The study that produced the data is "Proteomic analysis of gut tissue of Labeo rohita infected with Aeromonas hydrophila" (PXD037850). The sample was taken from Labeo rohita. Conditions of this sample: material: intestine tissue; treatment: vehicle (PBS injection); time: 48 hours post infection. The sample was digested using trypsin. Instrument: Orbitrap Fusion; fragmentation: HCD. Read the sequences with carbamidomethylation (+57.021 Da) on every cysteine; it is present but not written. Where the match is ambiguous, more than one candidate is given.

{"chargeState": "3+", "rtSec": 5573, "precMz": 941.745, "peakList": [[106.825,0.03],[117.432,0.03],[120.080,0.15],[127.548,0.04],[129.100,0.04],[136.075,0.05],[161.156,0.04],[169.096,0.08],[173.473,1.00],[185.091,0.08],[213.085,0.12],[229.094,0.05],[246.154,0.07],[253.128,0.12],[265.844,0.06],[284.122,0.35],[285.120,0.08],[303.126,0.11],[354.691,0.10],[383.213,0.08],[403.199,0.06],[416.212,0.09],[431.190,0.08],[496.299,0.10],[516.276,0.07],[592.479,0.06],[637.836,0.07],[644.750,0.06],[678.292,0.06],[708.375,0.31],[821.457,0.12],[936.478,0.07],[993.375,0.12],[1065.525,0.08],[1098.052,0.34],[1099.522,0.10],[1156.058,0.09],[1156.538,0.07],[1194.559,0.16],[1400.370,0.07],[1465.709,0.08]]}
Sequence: DPAFGDDFGAFM(ox)AGDVEEDLPDIHAR, confident
Elemental formula: C123H175N31O44S | Monoisotopic mass: 2822.2130 Da | Backbone bonds with an ion: 12 of 25 | Protein match: Fibrinogen alpha chain (H4Q32_005523, A0ABQ8N0W6) | Position in protein: 426-451 | Protein's organism: Labeo rohita | Order not fixed by the main ion series: D1-P2, G5-A10, F11-V16, P21-D22, A25-R26
Annotation: b3 (284.122), y6 (708.375), y10 (1194.559), immonium F (120.080), y7 (821.457), b10 (993.375), b2 (213.085), y6++ (354.691), y4 (496.299), y3 (383.213), y9 (1065.525), internal-PA (169.096), b4 (431.190), a2 (185.091), y8 (936.478), y2 (246.154)